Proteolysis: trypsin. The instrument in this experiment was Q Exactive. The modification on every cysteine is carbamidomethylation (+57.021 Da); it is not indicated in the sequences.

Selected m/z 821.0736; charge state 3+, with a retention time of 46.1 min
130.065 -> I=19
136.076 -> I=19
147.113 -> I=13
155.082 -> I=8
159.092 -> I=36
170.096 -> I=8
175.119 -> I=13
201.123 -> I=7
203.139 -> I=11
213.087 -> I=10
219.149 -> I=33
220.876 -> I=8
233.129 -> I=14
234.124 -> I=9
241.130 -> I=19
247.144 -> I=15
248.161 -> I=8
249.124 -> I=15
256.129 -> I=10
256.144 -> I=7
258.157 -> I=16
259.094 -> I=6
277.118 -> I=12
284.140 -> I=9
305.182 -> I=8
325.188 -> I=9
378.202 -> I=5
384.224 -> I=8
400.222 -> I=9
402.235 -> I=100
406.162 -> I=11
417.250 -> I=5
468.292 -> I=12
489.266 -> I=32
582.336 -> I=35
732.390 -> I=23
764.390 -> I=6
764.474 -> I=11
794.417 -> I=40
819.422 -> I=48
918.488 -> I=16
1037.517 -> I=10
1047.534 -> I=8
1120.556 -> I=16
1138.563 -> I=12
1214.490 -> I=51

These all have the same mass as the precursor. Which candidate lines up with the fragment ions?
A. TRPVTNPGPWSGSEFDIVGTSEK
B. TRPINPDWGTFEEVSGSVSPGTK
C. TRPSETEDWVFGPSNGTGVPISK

Final answer: B, TRPINPDWGTFEEVSGSVSPGTK. Matched b and y ions: 2 for A, 15 for B and 2 for C.

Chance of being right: 99%
What each peak is: {"147.11": "y1", "155.08": "int PG", "159.09": "imm(W)", "213.09": "int PD", "241.13": "b2-NH3", "248.16": "y2", "249.12": "int TF", "256.13": "int PGT", "258.16": "b2", "259.09": "int EE", "277.12": "int FE", "305.18": "y3", "325.19": "int PIN", "384.22": "y4-H2O", "402.24": "y4", "406.16": "int FEE", "468.29": "b4", "489.27": "y5", "582.34": "b5", "732.39": "y8", "794.42": "b7", "819.42": "y9", "918.49": "y10", "1037.52": "b9", "1047.53": "y11", "1120.56": "b10-H2O", "1138.56": "b10"}